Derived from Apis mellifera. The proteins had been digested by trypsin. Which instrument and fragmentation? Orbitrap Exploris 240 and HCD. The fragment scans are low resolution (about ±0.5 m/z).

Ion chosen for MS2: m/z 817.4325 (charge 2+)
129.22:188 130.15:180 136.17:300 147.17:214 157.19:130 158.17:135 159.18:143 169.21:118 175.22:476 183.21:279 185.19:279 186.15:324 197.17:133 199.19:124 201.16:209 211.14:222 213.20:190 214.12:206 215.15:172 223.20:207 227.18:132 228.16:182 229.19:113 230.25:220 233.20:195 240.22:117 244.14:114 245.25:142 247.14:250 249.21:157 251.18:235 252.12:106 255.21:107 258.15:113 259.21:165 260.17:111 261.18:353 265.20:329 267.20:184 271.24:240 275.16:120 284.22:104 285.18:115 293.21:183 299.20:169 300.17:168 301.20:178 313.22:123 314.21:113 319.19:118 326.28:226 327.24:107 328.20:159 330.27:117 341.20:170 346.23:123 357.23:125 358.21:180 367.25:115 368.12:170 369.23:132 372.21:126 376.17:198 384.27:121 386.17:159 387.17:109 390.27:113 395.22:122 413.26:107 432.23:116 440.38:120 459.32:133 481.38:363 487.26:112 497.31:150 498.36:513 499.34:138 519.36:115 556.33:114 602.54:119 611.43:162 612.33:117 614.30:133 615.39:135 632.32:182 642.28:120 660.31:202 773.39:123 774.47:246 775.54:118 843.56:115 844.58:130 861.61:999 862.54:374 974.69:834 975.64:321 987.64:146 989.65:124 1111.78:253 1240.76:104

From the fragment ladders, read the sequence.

The precursor is at m/z 817.4325, its charge is 2+, and its neutral mass is 1632.850 Da.

y ions read from the C-terminal end; the starting point is water plus a proton (19.018):
y1 175.22: +156.20 = R
y ion 498.36: +323.14 = maybe H + W; order not shown
y ion 611.43: +113.07 = L/I
y ion 774.47: +163.04 = Y
y ion 861.61: +87.14 = S
y ion 974.69: +113.08 = L/I
y ion 1111.78: +137.09 = H
y ion 1240.76: +128.98 = E
Whole peptide (MH+) minus the last y ion: 393.10 = residues not identified by this step

b fragments, read from the N-terminus, starting with one proton (1.007):
b2 293.21: +292.20 = maybe E + Y; order not shown
b ion 660.31: +367.10 = residues not identified by this step
b ion 773.39: +113.08 = L/I

Across the two ladders, b 293.21 to the complement of y 1240.76: 100.89 = T

Partial sequence: <292.20>TEHLSYL<323.14>R. I and L are not distinguished.

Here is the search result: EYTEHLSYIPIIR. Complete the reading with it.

292.20 = EY (calculated 292.106)
323.14 = PII (calculated 323.221)
Total: 1632.851 Da calculated, 1632.850 Da from the precursor.

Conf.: very high, 99%
Interpreted peaks: 175.22 [y1] | 498.36 [y4] | 611.43 [y5] | 774.47 [y6] | 861.61 [y7] | 974.69 [y8] | 1111.78 [y9] | 1240.76 [y10] | 293.21 [b2] | 660.31 [b5] | 773.39 [b6] | 157.19 [y1-H2O] | 158.17 [y1-NH3] | 271.24 [y2-NH3] | 481.38 [y4-NH3] | 843.56 [y7-H2O] | 844.58 [y7-NH3] | 275.16 [b2-H2O] | 376.17 [b3-H2O] | 642.28 [b5-H2O] | 265.20 [a2] | 632.32 [a5] | 136.17 [Imm-Y] | 499.34 [y4 13C] | 775.54 [y6 13C] | 862.54 [y7 13C] | 975.64 [y8 13C]